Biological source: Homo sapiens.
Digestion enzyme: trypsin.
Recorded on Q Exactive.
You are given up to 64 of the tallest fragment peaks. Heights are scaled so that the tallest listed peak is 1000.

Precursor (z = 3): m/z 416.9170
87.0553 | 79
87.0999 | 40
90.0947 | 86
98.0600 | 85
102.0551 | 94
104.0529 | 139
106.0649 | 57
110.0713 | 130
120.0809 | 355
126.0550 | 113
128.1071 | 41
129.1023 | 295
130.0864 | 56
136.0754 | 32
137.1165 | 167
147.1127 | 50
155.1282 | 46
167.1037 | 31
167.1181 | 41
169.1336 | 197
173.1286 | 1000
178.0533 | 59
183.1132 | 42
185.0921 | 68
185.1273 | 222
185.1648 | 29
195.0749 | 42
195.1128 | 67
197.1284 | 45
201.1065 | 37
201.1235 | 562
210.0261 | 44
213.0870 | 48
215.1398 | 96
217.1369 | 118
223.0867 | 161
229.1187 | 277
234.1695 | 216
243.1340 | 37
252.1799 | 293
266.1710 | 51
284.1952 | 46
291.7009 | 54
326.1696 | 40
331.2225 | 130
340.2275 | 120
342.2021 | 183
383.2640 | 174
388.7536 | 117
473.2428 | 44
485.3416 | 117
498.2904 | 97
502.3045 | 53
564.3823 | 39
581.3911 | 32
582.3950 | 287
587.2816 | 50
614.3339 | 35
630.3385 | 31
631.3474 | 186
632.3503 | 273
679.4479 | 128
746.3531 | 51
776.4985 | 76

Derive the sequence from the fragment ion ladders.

The precursor at m/z 416.9170 with charge 3+ has a neutral mass of 1247.729 Da.

y series from the C-terminal end, starting value H2O + H+ (19.018):
y1 155.1282: +136.1104 = K(+8.01)
y2 252.1799: +97.0517 = P
y? 485.3416: +233.1617 = a gap (residues unknown)
y? 582.3950: +97.0534 = P
y? 679.4479: +97.0529 = P
y? 776.4985: +97.0506 = P
From the end of the y ladder to the whole peptide (MH+): 472.24 = a gap (residues unknown)

Starting from a proton (1.007), the b series reads from the N-terminus:
b2 229.1187: +228.1114 = perhaps D + L/I, or E + V, or M + P (order unknown)
b3 342.2021: +113.0834 = L/I
b4 473.2428: +131.0407 = M

Together the steps give <gap 228.1114>LMPPP<gap 233.1617>PK(+8.01), with each open stretch written as its mass. Mass does not tell L from I, so L stands for either.

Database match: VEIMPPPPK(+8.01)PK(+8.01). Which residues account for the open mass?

Gap 228.1114 -> VE (228.111)
Gap 233.1617 -> PK(+8.01) (233.162)
Whole peptide: calculated 1247.728 Da, measured 1247.729.

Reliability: 0.99
Identified fragments:
201.1235  a2
252.1799  y2
582.3950  y5
229.1187  b2
234.1695  y2-H2O
342.2021  b3
137.1165  y1-H2O
104.0529  Imm-M
331.2225  internal PPK(+8.01)
679.4479  y6
340.2275  y6++
485.3416  y4
388.7536  y7++
102.0551  Imm-E
776.4985  y7
291.7009  y5++
502.3045  y9-NH3++
155.1282  y1
473.2428  b4